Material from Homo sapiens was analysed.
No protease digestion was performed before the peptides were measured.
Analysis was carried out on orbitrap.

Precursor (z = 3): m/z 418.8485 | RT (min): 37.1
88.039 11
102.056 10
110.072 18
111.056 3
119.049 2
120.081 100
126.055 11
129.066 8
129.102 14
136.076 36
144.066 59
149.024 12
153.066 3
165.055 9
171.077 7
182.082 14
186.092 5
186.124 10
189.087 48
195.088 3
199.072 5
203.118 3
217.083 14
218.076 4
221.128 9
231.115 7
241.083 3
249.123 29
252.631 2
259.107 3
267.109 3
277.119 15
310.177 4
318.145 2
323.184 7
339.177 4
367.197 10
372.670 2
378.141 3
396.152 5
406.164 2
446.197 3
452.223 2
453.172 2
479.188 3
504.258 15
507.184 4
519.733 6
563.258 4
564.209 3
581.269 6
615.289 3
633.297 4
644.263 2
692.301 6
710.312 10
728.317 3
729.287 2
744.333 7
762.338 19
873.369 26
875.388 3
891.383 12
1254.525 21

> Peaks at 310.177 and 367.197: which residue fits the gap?
gap=57.020; residue=glycine (G); residue mass=57.021

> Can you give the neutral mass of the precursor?
Mass (neutral) 1253.524 Da, computed as (m/z − 1.00728) × 3.

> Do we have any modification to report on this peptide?
No, nothing to report.

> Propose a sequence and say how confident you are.
DTFEEEHGKY [confident]

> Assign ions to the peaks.
y1 = 182.082, y2 = 310.177, y3 = 367.197, y4 = 504.258, y4^2 = 252.631, y5 = 633.297, y6 = 762.338, y7 = 891.383, y7^2 = 446.197, y8^2 = 519.733, b2 = 217.083, y5-H2O = 615.289, y6-H2O = 744.333, y6-H2O^2 = 372.670, y7-H2O = 873.369, b2-H2O = 199.072, a1 = 88.039, a2 = 189.087, precursor = 1254.525, int. GK = 186.124, int. HG = 195.088, int. TF-CO = 221.128, int. TF-H2O = 231.115, int. TF = 249.123, int. FE-H2O = 259.107, int. EH = 267.109, int. FE = 277.119, int. HGK = 323.184, int. EEH-H2O = 378.141, int. EEH = 396.152, int. FEE = 406.164, int. EHGK = 452.223, int. EEHG = 453.172, immonium E = 102.056, immonium H = 110.072, immonium F = 120.081, immonium Y = 136.076

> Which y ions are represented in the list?
y1, y2, y3, y4, y5, y6, y7 and y8.